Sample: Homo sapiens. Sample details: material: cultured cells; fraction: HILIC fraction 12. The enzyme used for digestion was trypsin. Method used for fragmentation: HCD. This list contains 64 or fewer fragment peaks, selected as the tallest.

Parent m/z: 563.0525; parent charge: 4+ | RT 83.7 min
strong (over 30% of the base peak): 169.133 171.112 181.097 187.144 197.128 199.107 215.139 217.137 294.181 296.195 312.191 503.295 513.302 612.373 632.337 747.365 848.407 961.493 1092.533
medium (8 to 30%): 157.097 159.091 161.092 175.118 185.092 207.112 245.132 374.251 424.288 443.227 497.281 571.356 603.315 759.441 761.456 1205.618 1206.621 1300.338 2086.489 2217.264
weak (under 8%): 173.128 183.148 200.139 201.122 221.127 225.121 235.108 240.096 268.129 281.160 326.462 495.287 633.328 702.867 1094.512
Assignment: STKPVVFSPTLMLTDEEKAR (confidence 0.99)
Theoretical neutral mass: 2248.1773 Da; Precursor error: +1.6 ppm; Matched intensity: 81%; Bond coverage: 12 of 19; Residues the ladder does not order: S1-V5, S8-T10, K18-A19
Peaks accounted for:
157.10  internal SP-CO
161.09  a2
169.13  internal PV-CO
175.12  y1
185.09  internal SP
187.14  internal TL-CO
197.13  internal PV
199.11  b4-NH3++
200.14  internal KA
207.11  internal FS-CO
215.14  internal TL
217.14  internal LM-CO
235.11  internal FS
245.13  internal LM
294.18  internal PTL-H2O
296.20  internal PVV
312.19  internal PTL
374.25  y3
495.29  b5-H2O
503.30  y4
513.30  b5
603.32  y10++
612.37  b6
632.34  y5
747.37  y6
759.44  b7
848.41  y7
961.49  y8
1092.53  y9
1205.62  y10
1206.62  y10 isotope